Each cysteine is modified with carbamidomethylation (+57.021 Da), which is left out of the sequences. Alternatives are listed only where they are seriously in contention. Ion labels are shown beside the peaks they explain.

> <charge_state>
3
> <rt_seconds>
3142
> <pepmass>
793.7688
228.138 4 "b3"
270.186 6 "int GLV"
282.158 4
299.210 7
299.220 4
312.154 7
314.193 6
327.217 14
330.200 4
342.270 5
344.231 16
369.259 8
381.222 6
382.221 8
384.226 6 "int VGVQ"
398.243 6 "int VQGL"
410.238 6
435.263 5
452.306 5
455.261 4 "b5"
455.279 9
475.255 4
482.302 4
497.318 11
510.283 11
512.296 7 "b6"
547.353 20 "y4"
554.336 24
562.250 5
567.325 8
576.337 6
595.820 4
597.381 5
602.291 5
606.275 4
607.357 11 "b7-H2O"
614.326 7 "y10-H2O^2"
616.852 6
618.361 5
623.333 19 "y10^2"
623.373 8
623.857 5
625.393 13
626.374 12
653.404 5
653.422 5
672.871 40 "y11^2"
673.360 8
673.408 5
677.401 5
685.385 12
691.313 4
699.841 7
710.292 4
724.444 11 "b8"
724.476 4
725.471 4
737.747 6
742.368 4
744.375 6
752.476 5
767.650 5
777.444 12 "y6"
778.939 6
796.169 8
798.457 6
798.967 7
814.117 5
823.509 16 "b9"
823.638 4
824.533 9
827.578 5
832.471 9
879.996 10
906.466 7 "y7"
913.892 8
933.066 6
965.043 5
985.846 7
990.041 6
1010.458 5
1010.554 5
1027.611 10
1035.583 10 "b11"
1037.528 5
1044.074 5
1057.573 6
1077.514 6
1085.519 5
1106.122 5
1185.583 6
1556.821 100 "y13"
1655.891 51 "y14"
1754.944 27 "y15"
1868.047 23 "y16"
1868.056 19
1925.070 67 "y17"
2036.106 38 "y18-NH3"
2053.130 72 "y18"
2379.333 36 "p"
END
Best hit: AVGVQGLVVPDVPLEETEMLRK, probability 0.99
Theoretical neutral mass: 2378.2879 Da
Precursor mass error: -1.4 ppm
Matched intensity: 53%
Backbone bonds with an ion: 12 of 21
Observed mass: 2378.285 Da
Order not fixed by the main ion series: A1-G3, P10-D11, P13-E15, T17-E18, M19-K22

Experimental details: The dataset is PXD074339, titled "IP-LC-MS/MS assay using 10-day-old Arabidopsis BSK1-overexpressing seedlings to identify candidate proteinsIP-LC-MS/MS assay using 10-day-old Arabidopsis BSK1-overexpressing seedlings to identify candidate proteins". The sample comes from Arabidopsis thaliana. Sample details: material: seedlings; time: 10 days; extract: anti-GFP immunoprecipitation. Peptides were produced with trypsin as the protease. Precursors were fragmented using CID; instrument: timsTOF Pro.